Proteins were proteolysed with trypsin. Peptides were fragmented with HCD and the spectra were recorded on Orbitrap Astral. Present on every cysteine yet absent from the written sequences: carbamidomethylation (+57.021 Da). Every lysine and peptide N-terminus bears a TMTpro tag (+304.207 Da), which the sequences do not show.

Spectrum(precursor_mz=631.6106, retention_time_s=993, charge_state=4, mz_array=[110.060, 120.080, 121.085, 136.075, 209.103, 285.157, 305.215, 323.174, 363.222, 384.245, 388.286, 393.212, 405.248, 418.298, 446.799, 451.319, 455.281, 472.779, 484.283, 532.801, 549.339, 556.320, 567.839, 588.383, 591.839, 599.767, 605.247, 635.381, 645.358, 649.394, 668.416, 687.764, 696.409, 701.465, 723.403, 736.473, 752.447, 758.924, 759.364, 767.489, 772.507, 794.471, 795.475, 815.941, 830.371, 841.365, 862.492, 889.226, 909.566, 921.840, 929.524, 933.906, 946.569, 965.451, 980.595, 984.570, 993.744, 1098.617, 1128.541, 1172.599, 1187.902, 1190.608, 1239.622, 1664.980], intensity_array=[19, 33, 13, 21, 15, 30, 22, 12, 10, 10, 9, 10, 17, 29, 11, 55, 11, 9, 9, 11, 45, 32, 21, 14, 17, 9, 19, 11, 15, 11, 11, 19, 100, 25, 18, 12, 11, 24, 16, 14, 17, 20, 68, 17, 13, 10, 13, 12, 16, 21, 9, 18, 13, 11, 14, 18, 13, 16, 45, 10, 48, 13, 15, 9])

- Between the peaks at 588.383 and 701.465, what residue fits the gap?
  Gap 113.082: leucine or isoleucine (L/I), residue mass 113.084.

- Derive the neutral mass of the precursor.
  2522.413 Da, i.e. (m/z − 1.00728) × 4.

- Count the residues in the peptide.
  It contains 17 residues.

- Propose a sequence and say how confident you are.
  IMFVVNAVYAMAHALHK
Confidence: 99%
Next best: none

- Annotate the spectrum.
  120.080 is Imm-F, 136.075 is Imm-Y, 209.103 is internal AH, 285.157 is internal VNA, 305.215 is whole tag, 418.298 is b1, 451.319 is y1, 455.281 is y5^2+, 549.339 is b2, 556.320 is y7^2+, 588.383 is y2, 591.839 is y8^2+, 668.416 is a3, 696.409 is b3, 701.465 is y3, 772.507 is y4, 795.475 is b4, 909.566 is y5, 980.595 is y6

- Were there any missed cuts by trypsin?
  Zero missed sites.